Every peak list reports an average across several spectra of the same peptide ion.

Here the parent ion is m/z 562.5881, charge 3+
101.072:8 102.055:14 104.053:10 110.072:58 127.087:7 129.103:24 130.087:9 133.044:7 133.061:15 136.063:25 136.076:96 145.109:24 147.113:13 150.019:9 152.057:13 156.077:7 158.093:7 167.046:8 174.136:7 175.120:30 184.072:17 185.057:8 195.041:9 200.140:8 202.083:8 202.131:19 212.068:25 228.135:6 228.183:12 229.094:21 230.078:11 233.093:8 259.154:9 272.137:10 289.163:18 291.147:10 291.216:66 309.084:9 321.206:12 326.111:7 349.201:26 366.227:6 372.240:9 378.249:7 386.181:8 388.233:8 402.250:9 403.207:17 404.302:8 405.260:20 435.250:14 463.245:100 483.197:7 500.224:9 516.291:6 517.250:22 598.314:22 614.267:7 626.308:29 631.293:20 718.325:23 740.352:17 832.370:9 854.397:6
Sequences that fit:
  (itraq4)-GFNYNNNSNNNNR | high, 99%
Chemical formula: C65[13C]3H100N25[15N]O25; Calculated mass: 1684.7424 Da
Annotation: 175.120 = y1, 289.163 = y2, 403.207 = y3, 517.250 = y4, 631.293 = y5, 718.325 = y6, 832.370 = y7, 202.131 = b1, 349.201 = b2, 463.245 = b3, 626.308 = b4, 740.352 = b5, 854.397 = b6, 158.093 = y1-NH3, 272.137 = y2-NH3, 386.181 = y3-NH3, 500.224 = y4-NH3, 614.267 = y5-NH3, 174.136 = a1, 321.206 = a2, 435.250 = a3, 598.314 = a4, 184.072 = internal NS-H2O, 202.083 = internal NS, 229.094 = internal NN, 136.076 = immonium Y, 145.109 = intact tag

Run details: The sample comes from Plasmodium falciparum. Peptides were fragmented with HCD.